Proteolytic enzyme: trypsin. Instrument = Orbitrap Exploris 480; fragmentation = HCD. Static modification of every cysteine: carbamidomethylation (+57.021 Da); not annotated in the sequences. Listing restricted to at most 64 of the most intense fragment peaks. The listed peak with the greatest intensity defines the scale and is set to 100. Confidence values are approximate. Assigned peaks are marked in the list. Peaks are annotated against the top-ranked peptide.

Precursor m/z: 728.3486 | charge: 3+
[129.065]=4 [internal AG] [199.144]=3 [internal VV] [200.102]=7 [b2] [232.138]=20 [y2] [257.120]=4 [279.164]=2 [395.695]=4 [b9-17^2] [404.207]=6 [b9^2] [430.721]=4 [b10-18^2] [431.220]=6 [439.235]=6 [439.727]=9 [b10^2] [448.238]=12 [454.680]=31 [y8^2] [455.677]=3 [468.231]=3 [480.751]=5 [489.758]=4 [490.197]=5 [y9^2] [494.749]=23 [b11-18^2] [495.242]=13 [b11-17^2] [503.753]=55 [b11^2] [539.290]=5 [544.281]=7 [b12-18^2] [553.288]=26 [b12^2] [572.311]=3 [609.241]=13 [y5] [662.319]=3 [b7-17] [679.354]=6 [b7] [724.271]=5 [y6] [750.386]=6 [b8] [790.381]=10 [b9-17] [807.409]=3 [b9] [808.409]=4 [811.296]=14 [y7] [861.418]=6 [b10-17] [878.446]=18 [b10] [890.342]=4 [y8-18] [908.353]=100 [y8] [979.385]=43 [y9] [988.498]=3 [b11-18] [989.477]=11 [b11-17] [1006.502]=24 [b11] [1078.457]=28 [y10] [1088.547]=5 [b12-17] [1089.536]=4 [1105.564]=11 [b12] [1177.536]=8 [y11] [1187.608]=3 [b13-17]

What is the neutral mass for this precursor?
Computed: 2182.024 Da. Method: (m/z − 1.00728) × 3.

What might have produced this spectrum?
QALSHAAAGAQVVAPSDMMDGR - secure, 99%